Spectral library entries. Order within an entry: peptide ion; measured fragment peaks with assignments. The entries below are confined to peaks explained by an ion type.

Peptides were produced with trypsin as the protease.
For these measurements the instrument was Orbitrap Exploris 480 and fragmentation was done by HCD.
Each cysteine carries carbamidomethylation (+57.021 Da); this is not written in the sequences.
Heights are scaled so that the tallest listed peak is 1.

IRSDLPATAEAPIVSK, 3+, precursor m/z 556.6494
- 585.335 (1.00) b5+
- 743.429 (0.55) y7+
- 543.353 (0.53) y5+
- 753.425 (0.46) b7+
- 614.386 (0.39) y6+
- 129.102 (0.30) y1-H2O+
- 814.467 (0.30) y8+
- 147.113 (0.26) y1+
- 472.251 (0.26) b4+
- 915.515 (0.26) y9+
- 234.145 (0.21) y2+
- 725.432 (0.21) a7+
- 836.462 (0.21) b8-H2O+
- 333.213 (0.18) y3+
- 854.468 (0.15) b8+
- 454.255 (0.15) b9-H2O++
- 418.734 (0.15) b8-H2O++
- 102.055 (0.14) imm. E
- 341.697 (0.13) b6++
- 130.086 (0.11) y1-NH3+
- 925.511 (0.10) b9+
- 427.737 (0.09) b8++
Reliability: high

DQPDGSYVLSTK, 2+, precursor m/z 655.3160
- 1066.539 (1.00) y10+
- 533.773 (0.52) y10++
- 244.092 (0.45) b2+
- 969.489 (0.22) y9+
- 854.461 (0.21) y8+
- 227.065 (0.20) b2-NH3+
- 129.102 (0.13) y1-H2O+
- 448.277 (0.11) y4+
- 335.190 (0.10) y3+
- 589.295 (0.10) y11-NH3++
- 226.081 (0.09) b2-H2O+
- 216.098 (0.07) a2+
- 101.071 (0.07) imm. Q
- 147.113 (0.06) y1+
- 710.404 (0.06) y6+
Reliability: high

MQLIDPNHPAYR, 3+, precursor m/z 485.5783
- 104.053 (1.00) imm. M
- 110.071 (0.86) imm. H
- 427.717 (0.61) y7++
- 506.272 (0.58) y4+
- 136.076 (0.46) imm. Y
- 854.426 (0.43) y7+
- 260.106 (0.42) b2+
- 175.119 (0.39) y1+
- 598.313 (0.30) y10++
- 101.071 (0.24) imm. Q
- 969.458 (0.24) y8+
- 643.332 (0.21) y5+
- 476.223 (0.19) y8-H2O++
- 419.202 (0.18) y7-NH3++
- 541.776 (0.15) y9++
- 243.081 (0.14) b2-NH3+
Reliability: high